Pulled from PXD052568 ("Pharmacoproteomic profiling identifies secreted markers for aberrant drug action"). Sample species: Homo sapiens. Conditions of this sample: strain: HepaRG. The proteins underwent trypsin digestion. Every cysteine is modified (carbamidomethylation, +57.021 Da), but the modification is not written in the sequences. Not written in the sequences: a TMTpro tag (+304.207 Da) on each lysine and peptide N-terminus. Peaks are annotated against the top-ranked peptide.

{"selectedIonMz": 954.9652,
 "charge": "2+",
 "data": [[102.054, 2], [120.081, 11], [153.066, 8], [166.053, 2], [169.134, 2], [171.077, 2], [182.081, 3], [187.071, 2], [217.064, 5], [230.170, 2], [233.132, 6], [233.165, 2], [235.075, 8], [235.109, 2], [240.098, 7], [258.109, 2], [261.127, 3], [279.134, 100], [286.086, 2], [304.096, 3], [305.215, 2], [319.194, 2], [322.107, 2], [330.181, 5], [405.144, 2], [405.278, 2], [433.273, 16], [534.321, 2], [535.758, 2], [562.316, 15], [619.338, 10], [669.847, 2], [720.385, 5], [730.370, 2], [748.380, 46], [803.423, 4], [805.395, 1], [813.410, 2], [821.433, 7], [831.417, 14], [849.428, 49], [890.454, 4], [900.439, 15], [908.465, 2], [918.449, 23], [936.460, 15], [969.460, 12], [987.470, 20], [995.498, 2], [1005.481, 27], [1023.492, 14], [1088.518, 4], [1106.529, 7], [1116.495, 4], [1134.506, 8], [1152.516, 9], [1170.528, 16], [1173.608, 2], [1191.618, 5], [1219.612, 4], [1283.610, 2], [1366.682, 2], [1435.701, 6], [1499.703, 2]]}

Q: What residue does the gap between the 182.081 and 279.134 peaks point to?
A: Taking the difference yields 97.053, in agreement with proline (P), residue mass 97.053.

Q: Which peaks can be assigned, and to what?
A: 182.081: y1 | 279.134: y2 | 433.273: b1 | 562.316: b2 | 619.338: b3 | 748.380: b4 | 849.428: b5 | 936.460: b6 | 1023.492: b7 | 1170.528: b8 | 1283.610: b9 | 730.370: b4-H2O | 831.417: b5-H2O | 918.449: b6-H2O | 1005.481: b7-H2O | 1106.529: b8-CH4SO | 1152.516: b8-H2O | 1219.612: b9-CH4SO | 1366.682: b10-CH4SO | 1499.703: b11-H2O | 405.278: a1 | 534.321: a2 | 720.385: a4 | 821.433: a5 | 908.465: a6 | 995.498: a7 | 187.071: int. EG | 217.064: int. SM[+15.9949]-H2O | 233.132: int. M[+15.9949]I-CO | 235.075: int. SM[+15.9949] | 235.109: int. FS | 261.127: int. M[+15.9949]I | 304.096: int. SSM[+15.9949]-H2O | 322.107: int. SSM[+15.9949] | 102.054: immonium E | 120.081: immonium F | 305.215: whole tag

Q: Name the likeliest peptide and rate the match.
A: {"QEGETSSM[+15.9949]IFSIPY": "99%"}

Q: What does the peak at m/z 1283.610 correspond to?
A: The ion b9 accounts for m/z 1283.610: the first 9 residues (QEGETSSMI), charge 1+.

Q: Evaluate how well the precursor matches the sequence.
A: Calculated m/z 954.9646 implies an error of +0.6 ppm.